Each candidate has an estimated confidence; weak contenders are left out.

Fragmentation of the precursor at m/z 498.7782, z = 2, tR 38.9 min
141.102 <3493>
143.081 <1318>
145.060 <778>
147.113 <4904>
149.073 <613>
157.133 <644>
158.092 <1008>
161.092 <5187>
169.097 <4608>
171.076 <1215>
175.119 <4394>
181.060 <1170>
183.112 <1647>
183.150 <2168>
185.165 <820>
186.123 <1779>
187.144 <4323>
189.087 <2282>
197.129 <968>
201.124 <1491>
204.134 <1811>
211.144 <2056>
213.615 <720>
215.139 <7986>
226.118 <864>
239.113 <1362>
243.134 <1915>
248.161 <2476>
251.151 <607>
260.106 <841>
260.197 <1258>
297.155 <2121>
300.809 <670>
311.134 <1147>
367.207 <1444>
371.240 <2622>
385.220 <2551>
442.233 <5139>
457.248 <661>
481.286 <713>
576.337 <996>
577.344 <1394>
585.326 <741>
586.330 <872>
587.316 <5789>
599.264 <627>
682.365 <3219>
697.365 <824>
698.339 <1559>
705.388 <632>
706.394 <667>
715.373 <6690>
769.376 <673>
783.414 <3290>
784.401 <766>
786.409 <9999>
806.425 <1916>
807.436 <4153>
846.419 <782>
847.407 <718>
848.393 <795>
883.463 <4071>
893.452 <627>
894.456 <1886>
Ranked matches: {"IPAQSEPVR": 0.99}
Mods: none
Theoretical neutral mass: 995.5400 Da
Precursor mass error: +1.9 ppm
Share of listed intensity explained: 35%
Cleavages seen: 6 of 8
Residues the ladder does not order: S5-E6, P7-V8
Annotation: y1-NH3 158.092, y1 175.119, a2 183.150, b2 211.144, int(PAQ) 297.155, y3 371.240, y8^2 442.233, y5 587.316, y6-H2O 697.365, y6 715.373, y7-NH3 769.376, y7 786.409, y8 883.463

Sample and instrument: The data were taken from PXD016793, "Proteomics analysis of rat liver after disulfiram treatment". Species: Rattus norvegicus. Conditions of this sample: strain: Sprague-Dawley; material: liver; treatment: none (standard diet alone); dose: 0 mg/kg body weight; medium: standard diet; time: 12 weeks. Digestion protease: trypsin. Measured on Q Exactive (HCD).